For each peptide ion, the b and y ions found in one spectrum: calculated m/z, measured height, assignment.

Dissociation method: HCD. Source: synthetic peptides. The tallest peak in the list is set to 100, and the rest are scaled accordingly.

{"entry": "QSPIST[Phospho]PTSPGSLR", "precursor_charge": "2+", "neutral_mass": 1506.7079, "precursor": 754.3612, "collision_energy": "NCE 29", "mz_values": [175.119,216.098,288.203,313.151,375.235,426.235,498.232,513.267,529.309,646.816,690.332,814.442,995.456,1082.488,1292.625], "intensity_values": [11,23,9,12,6,9,6,4,100,72,5,6,25,65,25], "assignment": ["y1","b2","y2","b3","y3","b4","y9²⁺","b5","y5","y12²⁺","y13²⁺","y8","y9","y10","y12"]}

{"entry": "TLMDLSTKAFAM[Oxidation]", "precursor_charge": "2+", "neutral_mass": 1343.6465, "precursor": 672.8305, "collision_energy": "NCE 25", "mz_values": [166.053,215.139,237.090,346.180,384.159,442.731,455.196,461.206,565.765,574.291,583.291,590.308,622.307,661.323,684.339,762.370,771.371,884.455,890.465,961.502,999.482,1108.571,1130.522,1179.608], "intensity_values": [42,91,40,10,9,1,8,33,25,17,14,1,3,6,34,1,100,38,3,15,65,23,92,19], "assignment": ["y1","b2","y2","b3","y3","y8²⁺","y4","b4","y10²⁺","b5","y5","b11²⁺","y11²⁺","b6","y6","b7","y7","y8","b8","b9","y9","b10","y10","b11"]}

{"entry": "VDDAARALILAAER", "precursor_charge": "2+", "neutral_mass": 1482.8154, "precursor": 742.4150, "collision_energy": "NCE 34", "mz_values": [175.119,215.103,304.162,330.130,375.199,401.167,406.717,446.236,463.259,472.204,506.817,519.801,542.335,559.320,577.854,628.305,635.367,672.404,692.881,699.342,785.488,812.426,856.525,925.510,1038.594,1109.631,1180.668,1309.711], "intensity_values": [34,3,2,9,3,3,2,6,2,2,2,2,3,8,75,4,100,8,3,2,8,5,17,9,6,6,4,9], "assignment": ["y1","b2","y2","b3","y3","b4","b8²⁺","y4","b9²⁺","b5","y9²⁺","b10²⁺","y10²⁺","y5","y11²⁺","b6","y12²⁺","y6","y13²⁺","b7","y7","b8","y8","b9","b10","b11","b12","b13"]}

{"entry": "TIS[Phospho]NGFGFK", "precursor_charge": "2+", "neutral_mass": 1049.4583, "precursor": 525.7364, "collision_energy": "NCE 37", "mz_values": [147.113,215.139,294.181,351.203,498.271,555.293,669.336,836.334], "intensity_values": [96,40,52,100,41,64,42,16], "assignment": ["y1","b2","y2","y3","y4","y5","y6","y7"]}

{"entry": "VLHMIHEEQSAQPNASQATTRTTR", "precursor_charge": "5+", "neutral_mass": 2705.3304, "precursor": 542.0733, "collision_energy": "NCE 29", "mz_values": [175.119,213.160,350.219,368.209,403.728,430.726,435.229,467.757,481.259,495.247,511.273,546.791,559.277,562.607,602.793,603.813,616.305,638.311,652.339,702.340,716.369,731.402,860.445,989.487,1117.546,1275.615], "intensity_values": [2,2,6,1,8,1,41,12,3,3,30,39,20,1,30,34,1,14,100,10,3,2,2,3,2,2], "assignment": ["y1","b2","b3","y6²⁺","y7²⁺","b7²⁺","y12³⁺","y8²⁺","b4","b8²⁺","y9²⁺","y10²⁺","b9²⁺","b15³⁺","b10²⁺","y11²⁺","y17³⁺","b11²⁺","y12²⁺","b12²⁺","y13²⁺","b6","b7","b8","b9","b11"]}

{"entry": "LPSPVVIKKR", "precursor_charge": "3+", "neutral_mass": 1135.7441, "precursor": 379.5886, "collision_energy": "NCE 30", "mz_values": [175.119,211.144,272.700,303.214,322.234,371.769,420.295,431.309,463.811,494.297,512.337,544.393,643.461,742.530,839.583,926.615], "intensity_values": [18,4,3,7,7,8,100,17,54,2,19,27,36,13,21,6], "assignment": ["y1","b2","y4²⁺","y2","y5²⁺","y6²⁺","y7²⁺","y3","y8²⁺","b5","y9²⁺","y4","y5","y6","y7","y8"]}

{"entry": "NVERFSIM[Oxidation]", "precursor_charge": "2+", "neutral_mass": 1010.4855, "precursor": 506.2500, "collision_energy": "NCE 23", "mz_values": [166.053,214.119,279.137,343.161,366.169,367.185,449.229,499.262,513.238,646.331,669.339,733.363,798.381,846.447,897.450], "intensity_values": [64,29,13,2,4,2,8,5,4,5,10,15,100,67,3], "assignment": ["y1","b2","y2","b3","y3","b6²⁺","y7²⁺","b4","y4","b5","y5","b6","y6","b7","y7"]}

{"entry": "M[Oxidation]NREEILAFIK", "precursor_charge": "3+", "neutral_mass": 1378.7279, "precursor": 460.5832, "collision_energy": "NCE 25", "mz_values": [147.113,239.655,260.197,274.118,296.197,338.640,352.739,395.182,407.265,418.187,451.724,478.302,487.242,547.229,559.832,591.386,616.854,676.272,704.471,789.356,833.513,902.440,973.477,1120.546], "intensity_values": [12,3,11,6,21,41,5,18,21,1,5,85,4,6,8,100,21,76,21,47,4,2,3,1], "assignment": ["y1","y4²⁺","y2","b4²⁺","y5²⁺","b5²⁺","y6²⁺","b6²⁺","y3","b3","b7²⁺","y4","b8²⁺","b4","y9²⁺","y5","y10²⁺","b5","y6","b6","y7","b7","b8","b9"]}

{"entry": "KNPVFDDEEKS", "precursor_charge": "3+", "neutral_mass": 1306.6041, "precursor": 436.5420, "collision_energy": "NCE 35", "mz_values": [106.050,234.145,243.145,340.198,363.187,439.266,492.230,586.335,607.257,701.362,722.284,869.352], "intensity_values": [43,54,25,29,25,100,14,7,25,7,32,7], "assignment": ["y1","y2","b2","b3","y3","b4","y4","b5","y5","b6","y6","y7"]}